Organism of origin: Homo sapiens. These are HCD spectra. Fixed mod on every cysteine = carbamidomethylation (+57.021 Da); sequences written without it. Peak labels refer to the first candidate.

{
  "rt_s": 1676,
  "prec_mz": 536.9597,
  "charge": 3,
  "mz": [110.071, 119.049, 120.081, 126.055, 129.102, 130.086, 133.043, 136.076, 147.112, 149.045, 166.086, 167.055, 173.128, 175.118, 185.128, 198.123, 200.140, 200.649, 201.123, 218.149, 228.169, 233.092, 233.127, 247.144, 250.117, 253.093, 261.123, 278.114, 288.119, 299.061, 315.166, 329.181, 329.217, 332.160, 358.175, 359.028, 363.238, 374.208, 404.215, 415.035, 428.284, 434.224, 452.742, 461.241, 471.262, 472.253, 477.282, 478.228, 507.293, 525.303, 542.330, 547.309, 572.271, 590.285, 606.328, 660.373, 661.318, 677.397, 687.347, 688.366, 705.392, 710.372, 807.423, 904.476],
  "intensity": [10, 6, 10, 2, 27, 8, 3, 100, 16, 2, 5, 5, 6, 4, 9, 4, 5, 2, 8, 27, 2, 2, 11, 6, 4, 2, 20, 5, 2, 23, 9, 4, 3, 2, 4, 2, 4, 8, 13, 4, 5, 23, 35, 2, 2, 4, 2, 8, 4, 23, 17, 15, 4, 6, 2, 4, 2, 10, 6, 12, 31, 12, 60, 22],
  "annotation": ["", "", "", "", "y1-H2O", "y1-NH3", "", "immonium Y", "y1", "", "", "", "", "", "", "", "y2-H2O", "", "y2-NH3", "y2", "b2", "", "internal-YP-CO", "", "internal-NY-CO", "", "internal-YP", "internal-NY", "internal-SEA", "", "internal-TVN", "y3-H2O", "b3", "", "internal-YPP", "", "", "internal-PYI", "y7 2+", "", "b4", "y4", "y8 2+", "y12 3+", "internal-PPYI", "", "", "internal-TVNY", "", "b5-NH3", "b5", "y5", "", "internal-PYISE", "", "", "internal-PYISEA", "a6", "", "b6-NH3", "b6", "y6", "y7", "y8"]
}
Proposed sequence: KVTVNYPPYISEAK - high
Modifications: none | Monoisotopic mass: 1607.8559 Da | Mass error: +0.8 ppm | Bond coverage: 11 of 13 | Protein: Neurotrimin (NTM, Q9P121) | Organism: Homo sapiens